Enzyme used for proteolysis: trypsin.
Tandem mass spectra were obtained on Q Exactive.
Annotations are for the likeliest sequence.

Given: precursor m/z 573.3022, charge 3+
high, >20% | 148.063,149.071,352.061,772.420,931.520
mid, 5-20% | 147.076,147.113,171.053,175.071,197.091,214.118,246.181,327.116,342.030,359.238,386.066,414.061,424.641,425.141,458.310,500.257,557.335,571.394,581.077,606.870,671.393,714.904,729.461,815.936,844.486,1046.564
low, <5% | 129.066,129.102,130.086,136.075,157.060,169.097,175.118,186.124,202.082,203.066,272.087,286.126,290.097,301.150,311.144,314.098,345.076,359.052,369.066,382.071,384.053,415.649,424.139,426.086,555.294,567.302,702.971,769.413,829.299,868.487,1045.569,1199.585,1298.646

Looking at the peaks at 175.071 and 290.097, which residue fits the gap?
A gap of 115.026 fits aspartate (D), residue mass 115.027.

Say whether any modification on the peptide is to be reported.
The answer is no.

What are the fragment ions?
- y1+, 147.113
- y2+, 246.181
- y10++, 557.335
- y11++, 606.870
- y12++, 671.393
- y13++, 714.904
- y14++, 772.420
- y15++, 815.936
- b2+, 175.071
- b3+, 290.097
- y1-H2O+, 129.102
- y1-NH3+, 130.086
- b2-H2O+, 157.060
- b3-H2O+, 272.087
- a2+, 147.076
- prec-H2O+++, 567.302

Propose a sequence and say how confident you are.
SSDSEVPSRVTEVVVK
Estimated probability: 99%

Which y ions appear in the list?
y1, y2, y10, y11, y12, y13, y14 and y15.

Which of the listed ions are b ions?
b2 and b3.